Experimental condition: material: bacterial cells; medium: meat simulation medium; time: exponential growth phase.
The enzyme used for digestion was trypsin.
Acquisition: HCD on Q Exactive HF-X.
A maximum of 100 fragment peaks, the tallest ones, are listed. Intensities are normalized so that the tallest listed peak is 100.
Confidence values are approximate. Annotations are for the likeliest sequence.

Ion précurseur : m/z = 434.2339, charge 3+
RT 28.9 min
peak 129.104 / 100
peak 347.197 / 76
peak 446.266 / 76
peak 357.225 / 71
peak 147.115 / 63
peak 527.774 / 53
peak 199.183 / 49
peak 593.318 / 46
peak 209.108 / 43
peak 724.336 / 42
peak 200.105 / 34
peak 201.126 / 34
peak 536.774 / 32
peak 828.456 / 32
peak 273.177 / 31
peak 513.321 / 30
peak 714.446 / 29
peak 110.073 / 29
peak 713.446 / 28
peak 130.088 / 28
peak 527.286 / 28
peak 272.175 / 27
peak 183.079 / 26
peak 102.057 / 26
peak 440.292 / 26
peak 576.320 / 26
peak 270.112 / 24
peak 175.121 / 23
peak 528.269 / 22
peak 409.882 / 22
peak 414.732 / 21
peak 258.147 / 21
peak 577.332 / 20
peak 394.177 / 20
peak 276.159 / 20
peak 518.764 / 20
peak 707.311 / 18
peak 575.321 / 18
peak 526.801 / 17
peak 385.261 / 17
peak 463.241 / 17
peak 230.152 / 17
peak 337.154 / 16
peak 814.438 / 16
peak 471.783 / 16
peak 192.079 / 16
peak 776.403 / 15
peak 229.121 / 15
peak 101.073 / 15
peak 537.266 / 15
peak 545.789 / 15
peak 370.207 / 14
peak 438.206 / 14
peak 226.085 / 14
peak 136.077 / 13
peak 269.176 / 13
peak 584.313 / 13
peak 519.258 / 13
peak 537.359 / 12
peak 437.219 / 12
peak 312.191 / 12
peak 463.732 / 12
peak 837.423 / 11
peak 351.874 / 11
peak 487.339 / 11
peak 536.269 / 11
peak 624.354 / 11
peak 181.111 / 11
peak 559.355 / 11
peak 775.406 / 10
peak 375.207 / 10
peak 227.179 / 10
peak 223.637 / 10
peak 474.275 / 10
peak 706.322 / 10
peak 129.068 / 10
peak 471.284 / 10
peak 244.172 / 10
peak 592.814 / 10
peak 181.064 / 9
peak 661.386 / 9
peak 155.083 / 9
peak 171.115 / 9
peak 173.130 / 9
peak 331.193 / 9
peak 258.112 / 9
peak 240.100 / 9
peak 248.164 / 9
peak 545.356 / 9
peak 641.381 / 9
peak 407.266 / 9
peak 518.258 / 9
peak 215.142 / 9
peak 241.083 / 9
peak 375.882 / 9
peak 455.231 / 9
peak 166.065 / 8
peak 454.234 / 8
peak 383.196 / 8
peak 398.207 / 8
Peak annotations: y1 at 147.12, y2 at 276.16, y3 at 347.20, y4 at 446.27, y4^2 at 223.64, y5 at 559.36, y8 at 828.46, y8^2 at 414.73, y1-18 at 129.10, y1-17 at 130.09, y2-18 at 258.15, b2-18 at 226.09, b4-18 at 455.23, b7-18 at 724.34, b8-18 at 837.42, a1 at 102.06, int. PGD at 270.11, int. PGDI at 383.20, int. KPGD at 398.21
Proposed peptide: ENTKPGDIVAEK - 0.99
Modifications: none | Formula: C55H93N15O21 | Error: +9.8 ppm | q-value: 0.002 | Observed mass: 1299.680 Da | Order not shown by the fragments: E1-K4, P5-D7